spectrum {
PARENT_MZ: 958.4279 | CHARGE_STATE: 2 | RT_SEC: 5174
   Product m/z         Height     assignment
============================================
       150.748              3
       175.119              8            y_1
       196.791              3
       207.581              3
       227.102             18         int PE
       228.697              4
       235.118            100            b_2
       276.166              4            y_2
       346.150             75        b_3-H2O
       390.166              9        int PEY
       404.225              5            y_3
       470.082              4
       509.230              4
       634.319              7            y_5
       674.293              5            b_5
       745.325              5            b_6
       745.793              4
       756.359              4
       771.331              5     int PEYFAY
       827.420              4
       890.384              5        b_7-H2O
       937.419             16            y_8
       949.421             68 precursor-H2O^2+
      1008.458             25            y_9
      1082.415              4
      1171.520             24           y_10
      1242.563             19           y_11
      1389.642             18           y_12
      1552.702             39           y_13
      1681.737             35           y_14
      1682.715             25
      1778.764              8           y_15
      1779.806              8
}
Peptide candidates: {"HPEYFAYASSETEQTR": "almost certain"}
Monoisotopic mass: 1914.8384 Da; Precursor error: +1.5 ppm; Matched intensity: 88%; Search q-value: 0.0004; Precursor neutral mass: 1914.841 Da; Order taken from the database: S9-E11, T12-E13

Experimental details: The sample was sourced from Phormidium sp. OSCR. Digestion: trypsin. The peptide ions were fragmented by HCD; the mass spectrometer was Q Exactive.